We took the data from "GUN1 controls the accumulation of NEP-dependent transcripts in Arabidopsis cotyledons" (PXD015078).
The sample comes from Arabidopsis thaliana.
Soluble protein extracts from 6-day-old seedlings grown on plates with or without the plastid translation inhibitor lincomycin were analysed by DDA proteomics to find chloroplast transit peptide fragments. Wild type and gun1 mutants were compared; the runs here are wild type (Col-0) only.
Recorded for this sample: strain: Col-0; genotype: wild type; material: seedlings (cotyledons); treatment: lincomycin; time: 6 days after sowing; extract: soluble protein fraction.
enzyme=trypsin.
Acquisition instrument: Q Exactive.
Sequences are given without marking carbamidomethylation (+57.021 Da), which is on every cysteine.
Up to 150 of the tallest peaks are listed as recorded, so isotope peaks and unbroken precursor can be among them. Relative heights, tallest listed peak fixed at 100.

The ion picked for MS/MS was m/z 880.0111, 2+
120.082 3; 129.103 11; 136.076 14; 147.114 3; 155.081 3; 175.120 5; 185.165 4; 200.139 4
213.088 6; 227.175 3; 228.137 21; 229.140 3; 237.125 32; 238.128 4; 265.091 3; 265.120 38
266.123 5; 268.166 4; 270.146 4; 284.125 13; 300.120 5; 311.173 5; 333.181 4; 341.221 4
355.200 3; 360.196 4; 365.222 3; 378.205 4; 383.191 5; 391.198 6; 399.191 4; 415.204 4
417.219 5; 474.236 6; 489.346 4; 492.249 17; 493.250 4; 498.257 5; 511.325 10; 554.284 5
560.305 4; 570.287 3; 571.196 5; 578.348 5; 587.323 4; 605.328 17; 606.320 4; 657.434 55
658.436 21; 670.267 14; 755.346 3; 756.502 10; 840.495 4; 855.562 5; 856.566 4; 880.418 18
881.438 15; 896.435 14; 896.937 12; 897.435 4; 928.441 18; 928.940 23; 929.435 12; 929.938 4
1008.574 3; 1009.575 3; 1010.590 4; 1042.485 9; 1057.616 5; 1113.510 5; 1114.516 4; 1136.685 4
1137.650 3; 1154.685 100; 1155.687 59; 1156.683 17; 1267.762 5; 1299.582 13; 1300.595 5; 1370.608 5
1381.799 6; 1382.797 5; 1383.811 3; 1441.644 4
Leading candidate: TYLNLPSDVVPATLKK [secure, 99%]
PTMs: none; Molecular formula: C81H135N19O24; Theoretical neutral mass: 1757.9927 Da; Bond coverage: 9 of 15; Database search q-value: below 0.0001; Observed mass: 1758.008 Da; Stretches of unproven order: T1-Y2, P6-D8, P11-A12, T13-K15
Marked peaks: 147.114: y1+; 489.346: y4+; 657.434: y6+; 756.502: y7+; 855.562: y8+; 1154.685: y11+; 1267.762: y12+; 1381.799: y13+; 265.120: b2+; 378.205: b3+; 492.249: b4+; 605.328: b5+; 129.103: y1-H2O+; 1136.685: y11-H2O+; 1137.650: y11-NH3+; 360.196: b3-H2O+; 474.236: b4-H2O+; 587.323: b5-H2O+; 237.125: a2+; 200.139: LN-CO internal; 228.137: LN internal; 268.166: VPA internal; 270.146: PAT internal; 300.120: PSD internal; 341.221: LNL internal; 391.198: YLN internal; 399.191: PSDV internal; 498.257: PSDVV internal; 511.325: PATLK internal; 136.076: imm(Y); 229.140: LN internal iso1; 238.128: a2+ iso1; 266.123: b2+ iso1; 493.250: b4+ iso1; 658.436: y6+ iso1; 856.566: y8+ iso1; 1155.687: y11+ iso1; 1156.683: y11+ iso2; 1382.797: y13+ iso1; 1383.811: y13+ iso2